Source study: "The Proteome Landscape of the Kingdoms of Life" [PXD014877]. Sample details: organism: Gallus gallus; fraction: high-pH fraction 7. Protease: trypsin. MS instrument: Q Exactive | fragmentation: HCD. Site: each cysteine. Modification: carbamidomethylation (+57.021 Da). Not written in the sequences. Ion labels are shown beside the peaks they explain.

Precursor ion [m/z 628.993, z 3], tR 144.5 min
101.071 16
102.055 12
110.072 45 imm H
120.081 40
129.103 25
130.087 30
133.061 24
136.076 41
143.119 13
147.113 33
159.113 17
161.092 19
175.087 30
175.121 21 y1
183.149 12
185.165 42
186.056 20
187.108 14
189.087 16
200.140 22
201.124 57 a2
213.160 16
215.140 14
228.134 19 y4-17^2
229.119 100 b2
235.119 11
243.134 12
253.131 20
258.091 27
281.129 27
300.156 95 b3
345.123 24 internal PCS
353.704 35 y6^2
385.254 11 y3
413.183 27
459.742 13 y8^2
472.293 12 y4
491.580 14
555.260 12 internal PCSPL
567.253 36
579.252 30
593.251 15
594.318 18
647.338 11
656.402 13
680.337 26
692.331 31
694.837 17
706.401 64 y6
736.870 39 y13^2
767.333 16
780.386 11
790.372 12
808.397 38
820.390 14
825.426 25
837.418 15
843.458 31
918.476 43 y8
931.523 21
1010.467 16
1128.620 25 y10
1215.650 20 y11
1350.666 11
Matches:
* DLALPCSPLPDPHSPLR (0.99)
Monoisotopic mass: 1883.9564 Da | Explained intensity: 39% | Bond coverage: 10 of 16 | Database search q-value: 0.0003 | Source protein: LIM domain kinase 1 (LIMK1, Q8QFP8) | Position in protein: 266-282 | Taxon: Gallus gallus | Order not shown by the fragments: D1-L2, P5-C6, P8-L9, P10-D11, P12-H13, P15-L16